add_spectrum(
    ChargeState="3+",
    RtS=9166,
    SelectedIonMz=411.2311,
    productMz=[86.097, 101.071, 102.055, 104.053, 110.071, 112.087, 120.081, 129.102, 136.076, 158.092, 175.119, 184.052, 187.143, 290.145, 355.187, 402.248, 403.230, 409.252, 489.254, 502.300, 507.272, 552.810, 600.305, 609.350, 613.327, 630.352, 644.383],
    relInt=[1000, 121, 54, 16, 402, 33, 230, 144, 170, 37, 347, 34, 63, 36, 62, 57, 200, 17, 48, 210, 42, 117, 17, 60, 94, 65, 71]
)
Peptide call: VNAGFIQVIDR, 0.70; VNAGFLQVIDR, 0.30
Observed mass: 1230.671 Da
Fragment matches, assuming the first: y1 at 175.119, y2 at 290.145, y3 at 403.230, y4 at 502.300, y5 at 630.352, b5 at 489.254, y1-NH3 at 158.092, y5-NH3 at 613.327, Imm-L/I at 86.097, Imm-Q at 101.071, Imm-R-NH3 at 112.087, Imm-F at 120.081

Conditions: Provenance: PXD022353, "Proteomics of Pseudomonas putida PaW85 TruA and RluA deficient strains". The sample under study is from Pseudomonas putida KT2440. Conditions of this sample: strain: PaW85 (KT2440 isogenic); material: whole cells; genotype: truA deletion; medium: M9 glucose + casamino acids; time: mid-log phase. The proteins had been digested by trypsin. Instrument | LTQ Orbitrap XL.